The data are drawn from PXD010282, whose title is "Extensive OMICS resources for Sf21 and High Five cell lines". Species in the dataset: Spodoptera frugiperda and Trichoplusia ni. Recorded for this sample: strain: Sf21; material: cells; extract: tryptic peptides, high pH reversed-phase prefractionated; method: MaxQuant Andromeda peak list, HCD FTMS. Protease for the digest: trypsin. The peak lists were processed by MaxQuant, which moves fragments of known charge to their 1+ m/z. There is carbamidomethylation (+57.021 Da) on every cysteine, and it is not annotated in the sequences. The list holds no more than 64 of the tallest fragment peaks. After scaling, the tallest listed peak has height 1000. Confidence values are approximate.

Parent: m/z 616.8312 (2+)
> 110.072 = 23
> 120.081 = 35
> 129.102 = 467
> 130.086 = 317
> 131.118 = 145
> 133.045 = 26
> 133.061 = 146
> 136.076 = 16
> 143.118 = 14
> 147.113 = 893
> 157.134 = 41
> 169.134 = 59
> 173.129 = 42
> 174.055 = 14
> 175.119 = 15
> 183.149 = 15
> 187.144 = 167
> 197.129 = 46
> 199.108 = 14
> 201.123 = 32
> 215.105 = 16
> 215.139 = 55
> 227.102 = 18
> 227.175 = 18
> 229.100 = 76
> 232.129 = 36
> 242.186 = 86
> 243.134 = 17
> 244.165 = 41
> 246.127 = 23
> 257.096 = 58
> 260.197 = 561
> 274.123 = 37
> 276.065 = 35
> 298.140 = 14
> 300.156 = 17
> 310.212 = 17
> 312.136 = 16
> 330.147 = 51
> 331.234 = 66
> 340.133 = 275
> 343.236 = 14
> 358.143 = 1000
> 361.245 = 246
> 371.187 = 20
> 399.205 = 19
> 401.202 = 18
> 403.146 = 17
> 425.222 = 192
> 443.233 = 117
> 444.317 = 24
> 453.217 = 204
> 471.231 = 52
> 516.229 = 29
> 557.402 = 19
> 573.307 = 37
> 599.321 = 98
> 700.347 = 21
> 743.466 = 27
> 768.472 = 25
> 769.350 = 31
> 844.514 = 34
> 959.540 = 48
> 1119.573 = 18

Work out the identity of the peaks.
y(1) (147.113), y(2) (260.197), y(3) (331.234), y(4) (444.317), y(5) (557.402), y(7) (743.466), y(8) (844.514), y(9) (959.540), y(10) (1119.573), b(2) (274.123), y(1)-H2O (129.102), y(1)-NH3 (130.086), y(2)-H2O (242.186), a(2) (246.127), int GEL (300.156), int TGEL (401.202), int DTGE (403.146), Imm-C(cam) (133.045)

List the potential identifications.
LCDTGELIAIK
Probability: 0.99
Competing matches: none close